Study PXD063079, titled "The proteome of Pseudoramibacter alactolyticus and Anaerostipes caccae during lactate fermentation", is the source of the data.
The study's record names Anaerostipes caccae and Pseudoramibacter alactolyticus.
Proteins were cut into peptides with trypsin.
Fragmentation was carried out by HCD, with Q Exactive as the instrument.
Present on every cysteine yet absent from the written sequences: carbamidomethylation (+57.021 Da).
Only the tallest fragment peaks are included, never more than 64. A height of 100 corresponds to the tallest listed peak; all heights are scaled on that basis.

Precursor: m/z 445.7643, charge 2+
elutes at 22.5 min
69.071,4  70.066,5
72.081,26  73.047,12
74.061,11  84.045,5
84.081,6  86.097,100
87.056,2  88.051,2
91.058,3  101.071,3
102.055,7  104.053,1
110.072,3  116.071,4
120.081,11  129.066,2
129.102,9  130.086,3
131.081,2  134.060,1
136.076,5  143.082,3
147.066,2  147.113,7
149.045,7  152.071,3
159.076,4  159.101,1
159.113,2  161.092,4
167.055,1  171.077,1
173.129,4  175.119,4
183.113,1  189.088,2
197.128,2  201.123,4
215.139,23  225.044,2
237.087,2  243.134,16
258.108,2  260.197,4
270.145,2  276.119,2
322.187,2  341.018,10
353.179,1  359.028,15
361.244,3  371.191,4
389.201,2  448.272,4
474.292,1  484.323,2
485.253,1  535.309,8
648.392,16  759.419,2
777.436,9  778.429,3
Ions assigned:
- 147.113: y1 +K
- 260.197: y2 +L
- 361.244: y3 +T
- 448.272: y4 +S
- 535.309: y5 +S
- 648.392: y6 +L
- 777.436: y7 +E
- 243.134: b2 +IE
- 129.102: y1-H2O
- 130.086: y1-NH3
- 759.419: y7-H2O
- 215.139: a2
- 161.092: ST-CO internal
- 171.077: ST-H2O internal
- 173.129: LS-CO internal
- 183.113: LS-H2O internal
- 189.088: ST internal
- 201.123: LS internal
- 258.108: SST-H2O internal
- 276.119: SST internal
- 389.201: LSST internal
- 74.061: immonium T
- 84.045: immonium E-H2O
- 84.081: immonium K-NH3
- 86.097: immonium L/I
- 102.055: immonium E
Possible identities:
- IELSSTLK (prob. 99%)
Modified residues: none
Chemical formula: C39H71N9O14
Theoretical neutral mass: 889.5120 Da
Intensity explained: 61%
Backbone bonds with an ion: 7 of 7
Protein: Chaperone protein DnaK (dnaK, E6MK02)
Protein positions: 243-250
Protein's organism: Pseudoramibacter alactolyticus
Residues whose order the peaks leave open: none